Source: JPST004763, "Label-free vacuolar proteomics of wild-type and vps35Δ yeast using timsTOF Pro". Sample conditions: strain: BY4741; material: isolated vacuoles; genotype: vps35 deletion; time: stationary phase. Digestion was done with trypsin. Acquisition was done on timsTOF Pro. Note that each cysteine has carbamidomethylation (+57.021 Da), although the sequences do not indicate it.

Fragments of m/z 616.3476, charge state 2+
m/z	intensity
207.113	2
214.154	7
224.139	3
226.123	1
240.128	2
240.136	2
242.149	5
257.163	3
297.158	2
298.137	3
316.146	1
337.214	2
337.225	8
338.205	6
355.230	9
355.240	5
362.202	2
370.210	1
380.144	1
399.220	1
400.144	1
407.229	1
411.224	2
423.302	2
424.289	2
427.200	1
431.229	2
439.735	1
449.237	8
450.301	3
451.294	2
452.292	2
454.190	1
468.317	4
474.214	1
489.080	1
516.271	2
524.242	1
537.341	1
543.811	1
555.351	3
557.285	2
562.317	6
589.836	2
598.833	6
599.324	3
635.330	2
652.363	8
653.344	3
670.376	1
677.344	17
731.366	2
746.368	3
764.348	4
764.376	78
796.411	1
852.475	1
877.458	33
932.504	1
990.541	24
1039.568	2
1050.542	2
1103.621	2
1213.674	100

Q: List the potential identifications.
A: QLLISDLSSQK, probability 0.99

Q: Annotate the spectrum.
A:
214.154	a2
224.139	b2-H2O
242.149	b2
337.225	b3-H2O
338.205	b3-NH3
355.230	b3
362.202	y3
431.229	y4-H2O
449.237	y4
450.301	b4-H2O
451.294	b4-NH3
468.317	b4
537.341	b5-H2O
543.811	y10-NH3²⁺
555.351	b5
562.317	y5
652.363	b6-H2O
653.344	b6-NH3
670.376	b6
677.344	y6
746.368	y7-H2O
764.376	y7
852.475	b8-H2O
877.458	y8
990.541	y9
1103.621	y10

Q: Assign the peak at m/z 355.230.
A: Peak m/z 355.230 -> b3: the first 3 residues (QLL), charge 1+.

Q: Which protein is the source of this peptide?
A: Triacylglycerol lipase 5 (TGL5, Q12043), residues 42 to 52.

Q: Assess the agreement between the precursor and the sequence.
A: That is an error of -1.1 ppm, since the calculated m/z is 616.3483.